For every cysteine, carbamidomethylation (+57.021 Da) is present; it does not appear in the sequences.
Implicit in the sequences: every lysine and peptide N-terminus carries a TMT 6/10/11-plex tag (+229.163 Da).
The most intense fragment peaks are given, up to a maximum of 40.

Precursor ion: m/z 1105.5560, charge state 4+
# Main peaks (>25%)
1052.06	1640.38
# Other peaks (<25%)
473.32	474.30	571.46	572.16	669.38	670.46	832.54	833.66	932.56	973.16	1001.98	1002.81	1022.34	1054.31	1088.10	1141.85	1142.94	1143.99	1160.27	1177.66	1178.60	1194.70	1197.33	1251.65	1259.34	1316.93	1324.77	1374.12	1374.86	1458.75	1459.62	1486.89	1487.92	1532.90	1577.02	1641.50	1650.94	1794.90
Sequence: DAAGGWETFEMANHQQVPGMEMVGIFSQPIVYPVPK
Confidence in the match: 60%
Competing matches: another sequence or form, 40%
Measured neutral mass: 4418.195 Da
Ion assignments:
mz,ion
473.32,y2 +PK
669.38,y4 +PV
832.54,y5 +Y
1141.85,y8 +PIV
571.46,y8++
1001.98,b16++
1458.75,b25++
1251.65,y9-H2O
1486.89,y11-NH3
474.30,y2 isotope
670.46,y4 isotope
833.66,y5 isotope
1142.94,y8 isotope
1487.92,y11-NH3 isotope

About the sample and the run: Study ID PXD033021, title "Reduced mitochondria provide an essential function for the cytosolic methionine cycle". Species of origin: Paratrimastix pyriformis. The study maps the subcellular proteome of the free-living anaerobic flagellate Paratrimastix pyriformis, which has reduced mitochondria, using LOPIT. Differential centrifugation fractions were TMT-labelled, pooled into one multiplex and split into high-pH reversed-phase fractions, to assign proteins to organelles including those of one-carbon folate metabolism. Recorded for this sample: material: cells; tmt channels: differential centrifugation subcellular fractions (LOPIT). The digestion used trypsin. Acquisition: CID on Orbitrap Fusion. MS2 resolution: low (0.5 m/z tolerance).